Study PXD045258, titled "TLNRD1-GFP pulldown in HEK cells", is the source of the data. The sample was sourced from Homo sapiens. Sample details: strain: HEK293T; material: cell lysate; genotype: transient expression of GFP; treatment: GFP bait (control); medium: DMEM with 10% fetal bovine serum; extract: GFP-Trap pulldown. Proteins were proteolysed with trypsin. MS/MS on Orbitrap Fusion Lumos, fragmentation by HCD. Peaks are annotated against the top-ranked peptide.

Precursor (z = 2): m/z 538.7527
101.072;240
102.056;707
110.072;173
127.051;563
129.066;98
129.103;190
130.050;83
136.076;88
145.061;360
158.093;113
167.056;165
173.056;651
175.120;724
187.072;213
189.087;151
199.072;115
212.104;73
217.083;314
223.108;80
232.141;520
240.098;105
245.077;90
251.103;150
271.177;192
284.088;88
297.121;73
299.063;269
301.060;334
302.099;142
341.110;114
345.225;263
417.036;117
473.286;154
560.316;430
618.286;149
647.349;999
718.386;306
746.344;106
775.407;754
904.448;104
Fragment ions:
| m/z | ion |
|---|---|
| 175.12 | y1 |
| 232.14 | y2 |
| 345.23 | y3 |
| 473.29 | y4 |
| 560.32 | y5 |
| 647.35 | y6 |
| 718.39 | y7 |
| 775.41 | y8 |
| 904.45 | y9 |
| 173.06 | b2 |
| 302.10 | b3 |
| 158.09 | y1-NH3 |
| 284.09 | b3-H2O |
| 341.11 | b4-H2O |
| 145.06 | a2 |
| 129.07 | internal GA |
| 187.07 | internal EG |
| 217.08 | internal DE-CO |
| 245.08 | internal DE |
| 101.07 | immonium Q |
| 102.06 | immonium E |
Peptide: GDEGASSQIGR
ID confidence: confident
Close rivals: none
Molecular formula: C41H69N15O19
Precursor error: +1.3 ppm
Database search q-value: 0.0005
Organism: Homo sapiens
Measured neutral mass: 1075.491 Da
Termini: one end was not made by the enzyme
Residues the ladder does not order: G1-D2